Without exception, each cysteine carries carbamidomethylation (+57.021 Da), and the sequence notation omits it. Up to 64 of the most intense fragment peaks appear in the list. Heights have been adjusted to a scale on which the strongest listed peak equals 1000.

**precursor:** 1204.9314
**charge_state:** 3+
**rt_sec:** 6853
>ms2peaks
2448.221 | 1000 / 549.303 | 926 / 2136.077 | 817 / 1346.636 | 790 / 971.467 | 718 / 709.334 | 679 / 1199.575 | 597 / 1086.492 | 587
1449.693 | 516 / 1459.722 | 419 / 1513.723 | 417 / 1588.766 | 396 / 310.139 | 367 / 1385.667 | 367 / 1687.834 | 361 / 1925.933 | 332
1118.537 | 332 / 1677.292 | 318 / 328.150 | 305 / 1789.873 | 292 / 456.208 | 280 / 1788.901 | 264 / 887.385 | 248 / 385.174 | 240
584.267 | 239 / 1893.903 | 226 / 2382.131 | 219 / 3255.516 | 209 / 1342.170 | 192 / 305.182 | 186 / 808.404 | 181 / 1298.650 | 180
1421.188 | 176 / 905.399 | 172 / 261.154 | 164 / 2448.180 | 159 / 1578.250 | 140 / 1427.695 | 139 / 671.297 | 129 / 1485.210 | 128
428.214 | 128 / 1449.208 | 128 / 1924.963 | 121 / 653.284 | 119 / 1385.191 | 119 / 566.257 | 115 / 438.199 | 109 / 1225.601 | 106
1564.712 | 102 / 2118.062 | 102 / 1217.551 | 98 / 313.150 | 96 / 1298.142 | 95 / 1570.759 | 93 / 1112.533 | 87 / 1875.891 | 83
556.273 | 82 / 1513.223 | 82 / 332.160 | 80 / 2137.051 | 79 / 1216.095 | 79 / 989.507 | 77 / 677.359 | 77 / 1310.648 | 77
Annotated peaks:
* 305.182 = y3+
* 549.303 = y5+
* 709.334 = y6+
* 808.404 = y7+
* 971.467 = y8+
* 1086.492 = y9+
* 1199.575 = y10+
* 1346.636 = y11+
* 1459.722 = y12+
* 1588.766 = y13+
* 1788.901 = y15+
* 2136.077 = y18+
* 2448.221 = y21+
* 1298.142 = y22++
* 1385.191 = y24++
* 1449.208 = y26++
* 1513.223 = y28++
* 3255.516 = y30+
* 1687.834 = b17+
* 1925.933 = b19+
* 1570.759 = y13-H2O+
* 2118.062 = y18-H2O+
* 1216.095 = y21-NH3++
* 2137.051 = b21-NH3+
* 310.139 = PTE-H2O internal
* 313.150 = PSQ internal
* 328.150 = PTE internal
* 332.160 = SFP internal
* 385.174 = PTEG internal
* 456.208 = PTEGA internal
* 677.359 = PLHTVE internal
* 1298.650 = y22++ isotope
Match: FIPTEGAGASSFPSQPLHTVEIFLDYVCPFSAK, probability 0.99
PTMs: only the fixed ones
Molecular formula: C168H246N38O49S
Theoretical neutral mass: 3611.7647 Da
Matched intensity: 65%
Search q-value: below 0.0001
Protein match: Thioredoxin-like fold domain-containing protein (SMACR_05813, A0A8S8ZGF2)
Residues: 12-44
Neutral mass: 3611.772 Da

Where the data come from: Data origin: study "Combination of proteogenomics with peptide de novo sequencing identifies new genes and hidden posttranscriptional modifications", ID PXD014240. Species: Sordaria macrospora. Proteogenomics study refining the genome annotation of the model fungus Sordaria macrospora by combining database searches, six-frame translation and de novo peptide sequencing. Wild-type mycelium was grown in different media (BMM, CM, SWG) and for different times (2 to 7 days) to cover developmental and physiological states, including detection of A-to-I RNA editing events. Experimental condition: strain: R19027 (wild type); genotype: wild type; genome: PRJNA391581; material: mycelium; time: 7 days; medium: BMM liquid medium; method: trypsin digestion, pH 8. Proteolysis was carried out with trypsin.